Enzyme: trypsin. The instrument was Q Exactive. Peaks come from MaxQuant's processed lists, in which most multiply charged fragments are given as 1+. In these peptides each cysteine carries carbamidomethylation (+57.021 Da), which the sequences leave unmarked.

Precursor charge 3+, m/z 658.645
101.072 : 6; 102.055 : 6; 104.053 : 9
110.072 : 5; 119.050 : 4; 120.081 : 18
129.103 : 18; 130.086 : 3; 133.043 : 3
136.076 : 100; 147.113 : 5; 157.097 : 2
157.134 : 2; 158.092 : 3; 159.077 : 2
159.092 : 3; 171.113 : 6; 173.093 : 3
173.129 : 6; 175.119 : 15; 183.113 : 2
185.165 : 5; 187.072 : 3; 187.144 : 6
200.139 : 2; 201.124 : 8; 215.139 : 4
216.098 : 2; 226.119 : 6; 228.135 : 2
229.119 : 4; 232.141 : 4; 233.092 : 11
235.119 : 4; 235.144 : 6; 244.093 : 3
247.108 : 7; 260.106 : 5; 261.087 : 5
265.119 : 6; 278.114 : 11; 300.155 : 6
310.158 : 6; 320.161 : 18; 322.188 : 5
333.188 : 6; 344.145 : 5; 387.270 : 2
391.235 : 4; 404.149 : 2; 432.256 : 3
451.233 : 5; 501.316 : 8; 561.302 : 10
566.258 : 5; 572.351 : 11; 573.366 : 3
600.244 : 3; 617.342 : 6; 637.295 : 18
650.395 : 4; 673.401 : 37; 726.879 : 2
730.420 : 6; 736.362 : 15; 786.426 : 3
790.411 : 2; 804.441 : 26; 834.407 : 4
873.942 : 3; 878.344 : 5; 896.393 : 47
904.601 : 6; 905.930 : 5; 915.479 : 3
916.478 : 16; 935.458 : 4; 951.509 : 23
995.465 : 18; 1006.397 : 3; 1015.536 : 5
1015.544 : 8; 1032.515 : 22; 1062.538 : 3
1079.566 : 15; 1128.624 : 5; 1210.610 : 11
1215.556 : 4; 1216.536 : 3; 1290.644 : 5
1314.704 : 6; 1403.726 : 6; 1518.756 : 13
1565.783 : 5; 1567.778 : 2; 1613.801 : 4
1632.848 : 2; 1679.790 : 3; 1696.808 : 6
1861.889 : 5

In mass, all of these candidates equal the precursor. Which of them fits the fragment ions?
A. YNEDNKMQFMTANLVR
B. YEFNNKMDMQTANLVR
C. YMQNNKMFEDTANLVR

YNEDNKMQFMTANLVR, choice A. A count of matched b and y ions gives 14 for A, 6 for B and 7 for C.

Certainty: 0.99
Ion assignments:
  136.076 imm. Y
  673.401 y6
  804.441 y7
  951.509 y8
  120.081 imm. F
  175.119 y1
  1079.566 y9
  278.114 b2
  572.351 y5
  1210.610 y10
  104.053 imm. M
  501.316 y4
  1696.808 y14
  102.055 imm. E
  101.072 imm. Q
  261.087 b2-17
  878.344 b7-17
  260.106 b2-18
  905.930 y15(2+)
  158.092 y1-17
  244.093 internal NE
  1679.790 y14-17
  1006.397 b8-17
  786.426 y7-18
  1062.538 y9-17
  173.093 internal TA
  200.139 internal NL-28
  387.270 y3
  1567.778 y13
  228.135 internal NL
  216.098 internal NE-28
  726.879 y12(2+)